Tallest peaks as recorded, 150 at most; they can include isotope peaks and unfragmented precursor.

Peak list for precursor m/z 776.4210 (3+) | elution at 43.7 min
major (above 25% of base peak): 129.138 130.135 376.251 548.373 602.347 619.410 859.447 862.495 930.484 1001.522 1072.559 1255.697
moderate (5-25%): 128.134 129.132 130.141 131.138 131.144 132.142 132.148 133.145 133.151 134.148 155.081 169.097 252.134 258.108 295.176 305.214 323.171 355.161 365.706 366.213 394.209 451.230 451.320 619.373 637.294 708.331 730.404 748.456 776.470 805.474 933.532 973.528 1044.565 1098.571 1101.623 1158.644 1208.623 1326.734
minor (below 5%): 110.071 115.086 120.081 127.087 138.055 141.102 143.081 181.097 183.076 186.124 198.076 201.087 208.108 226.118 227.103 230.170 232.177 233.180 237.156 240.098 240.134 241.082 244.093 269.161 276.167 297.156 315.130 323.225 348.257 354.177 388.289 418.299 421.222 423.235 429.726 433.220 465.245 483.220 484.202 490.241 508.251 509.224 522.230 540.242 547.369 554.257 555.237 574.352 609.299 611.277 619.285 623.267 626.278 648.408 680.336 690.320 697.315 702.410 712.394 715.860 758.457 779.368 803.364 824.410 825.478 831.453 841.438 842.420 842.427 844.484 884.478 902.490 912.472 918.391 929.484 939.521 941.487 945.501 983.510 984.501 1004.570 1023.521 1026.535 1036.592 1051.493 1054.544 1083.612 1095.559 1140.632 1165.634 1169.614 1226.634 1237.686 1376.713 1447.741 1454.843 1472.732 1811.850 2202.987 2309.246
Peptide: [TMTpro]-APEQEAAAPGPAAGGEAPK[TMTpro] 0.99
PTMs: a TMTpro tag on the N-terminus and a TMTpro tag on K19
Formula: C89[13C]14H165N23[15N]4O33
Calculated monoisotopic mass: 2326.2414 Da
Mass error: -0.1 ppm
Bonds covered: 17 of 18
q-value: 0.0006
Protein match: Brain acid soluble protein 1 (Basp1, Q05175)
Residues: 104-122
Measured neutral mass: 2326.241 Da
Cleavage: one end was not made by the enzyme
Peak identities:
y2	548.37
y11	1255.70
b8	1072.56
b5	859.45
b7	1001.52
b6	930.48
b1	376.25
y6	862.50
tag reporter	130.14
b3	602.35
y3	619.41
tag reporter	129.14
y9	1101.62
tag reporter	129.13
tag reporter	130.14
tag reporter	133.15
y7	933.53
internal APGP	323.17
internal PGPAA	394.21
tag reporter	133.15
tag reporter	128.13
b4	730.40
tag reporter	132.15
tag reporter	131.14
tag reporter	131.14
y5	805.47
tag reporter	132.14
tag reporter	134.15
y1	451.32
y4-NH3++	366.21
y10	1158.64
internal PG	155.08
y4	748.46
internal EQ	258.11
a8	1044.57
internal PGP	252.13
y12	1326.73
a7	973.53
internal AP	169.10
internal PGPAAG	451.23
b10-H2O	1208.62
internal PEQ	355.16
tag ion	305.21
y8	1004.57
internal APG	226.12
internal AAP	240.13
internal AAPG	297.16
a5	831.45
b10	1226.63
b8-H2O	1054.54
y11-H2O	1237.69
b13-H2O	1447.74
internal AP-CO	141.10
b4-H2O	712.39
a1	348.26
internal PEQE	484.20
internal PEQEAA	626.28
internal PAAGGE	483.22
b6-H2O	912.47
a6	902.49
a3	574.35
b5-NH3	842.42
internal PEQEA	555.24
a4	702.41
internal AGGE	315.13
internal EA	201.09
internal PAAGG	354.18
b12-H2O	1376.71
internal PG-CO	127.09
internal AA-CO	115.09
internal PE	227.10
y6-NH3++	423.24
b7-H2O	983.51
internal GGE	244.09
y9-H2O	1083.61
y6-H2O	844.48
b7-NH3	984.50
y10-H2O	1140.63
b9	1169.61
internal AA	143.08
internal EQ-H2O	240.10
b5-H2O	841.44
internal EA-H2O	183.08

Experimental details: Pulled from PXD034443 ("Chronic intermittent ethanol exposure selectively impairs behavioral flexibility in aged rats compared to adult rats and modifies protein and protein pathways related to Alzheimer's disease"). Organism of origin: Rattus norvegicus. Recorded for this sample: material: hippocampus; time: aged (70 weeks old at start); tmt mix: ethanol gavage and water gavage rats; fraction: 13. Proteolysis: trypsin. Spectrometer: Q Exactive HF.